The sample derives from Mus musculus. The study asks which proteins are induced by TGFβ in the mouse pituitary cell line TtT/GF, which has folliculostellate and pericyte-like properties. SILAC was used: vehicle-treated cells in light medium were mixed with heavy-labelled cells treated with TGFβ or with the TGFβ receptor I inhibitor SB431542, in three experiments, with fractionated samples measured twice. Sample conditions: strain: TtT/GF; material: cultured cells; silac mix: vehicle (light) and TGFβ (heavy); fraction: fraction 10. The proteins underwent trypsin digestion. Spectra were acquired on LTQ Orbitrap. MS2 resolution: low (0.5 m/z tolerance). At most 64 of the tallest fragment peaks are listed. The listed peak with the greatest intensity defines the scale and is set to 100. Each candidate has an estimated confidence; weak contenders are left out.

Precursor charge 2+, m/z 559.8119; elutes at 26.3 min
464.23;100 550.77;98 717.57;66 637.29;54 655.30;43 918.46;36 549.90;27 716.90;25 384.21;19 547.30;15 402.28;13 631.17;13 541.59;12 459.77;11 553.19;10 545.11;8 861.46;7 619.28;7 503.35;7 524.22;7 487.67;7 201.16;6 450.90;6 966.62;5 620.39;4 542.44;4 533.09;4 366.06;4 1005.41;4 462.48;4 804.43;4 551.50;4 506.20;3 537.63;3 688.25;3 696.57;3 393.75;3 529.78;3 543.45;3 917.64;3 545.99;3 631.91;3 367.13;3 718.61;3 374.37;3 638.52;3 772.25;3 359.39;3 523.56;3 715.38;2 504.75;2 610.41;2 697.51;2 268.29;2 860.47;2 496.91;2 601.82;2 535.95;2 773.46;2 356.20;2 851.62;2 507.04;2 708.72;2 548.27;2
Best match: LSGGSPGVPVDK[+6.0201]
Confidence: confident
Close rivals: none in contention
Elemental formula: C42[13C]6H81N13O17
Precursor mass error: +1.6 ppm
Backbone bonds with an ion: 8 of 11
Source protein: Monofunctional C1-tetrahydrofolate synthase, mitochondrial (Mthfd1l, Q3V3R1)
Protein positions: 299-310
Organism: Mus musculus
Order not shown by the fragments: P6-V8, P9-V10
Peaks accounted for:
b2	201.16
y2	268.29
b5-H2O	384.21
b5	402.28
y10²⁺	459.77
y4	464.23
precursor-H2O²⁺	550.77
b8-H2O	637.29
b8	655.30
y7	717.57
y7 iso1	718.61
y8	804.43
b10	851.62
y9	861.46
y10	918.46
b11	966.62
y11	1005.41